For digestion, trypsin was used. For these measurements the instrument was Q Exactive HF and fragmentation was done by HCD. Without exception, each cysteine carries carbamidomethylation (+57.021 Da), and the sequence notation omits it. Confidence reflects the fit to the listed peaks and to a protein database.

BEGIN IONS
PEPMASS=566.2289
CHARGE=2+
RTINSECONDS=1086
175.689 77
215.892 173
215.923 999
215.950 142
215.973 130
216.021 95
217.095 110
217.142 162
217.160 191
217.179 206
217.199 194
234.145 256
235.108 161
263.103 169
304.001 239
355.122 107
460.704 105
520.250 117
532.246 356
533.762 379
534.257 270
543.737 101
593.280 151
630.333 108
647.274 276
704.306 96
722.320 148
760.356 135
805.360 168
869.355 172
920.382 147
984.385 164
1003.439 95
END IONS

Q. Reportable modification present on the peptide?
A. Yes. Mods: oxidation on M3.

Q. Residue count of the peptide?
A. 9 residues in total.

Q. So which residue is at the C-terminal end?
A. The residue is lysine (K).

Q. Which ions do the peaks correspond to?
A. 234.145 is y2, 593.280 is y5, 722.320 is y6, 869.355 is y7, 984.385 is y8, 263.103 is b2, 704.306 is y6-H2O, 805.360 is y7-CH4SO, 920.382 is y8-CH4SO, 235.108 is a2

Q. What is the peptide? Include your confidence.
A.
1. FDM(ox)EETESK (0.99)

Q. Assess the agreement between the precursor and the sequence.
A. The error is -0.5 ppm relative to the theoretical m/z of 566.2292.

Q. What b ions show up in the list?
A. b2.

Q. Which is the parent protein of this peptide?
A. Succinate dehydrogenase assembly factor 4, mitochondrial (sdhaf4, Q6ZM41), residues 57 to 65.

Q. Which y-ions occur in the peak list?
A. y2, y5, y6, y7 and y8.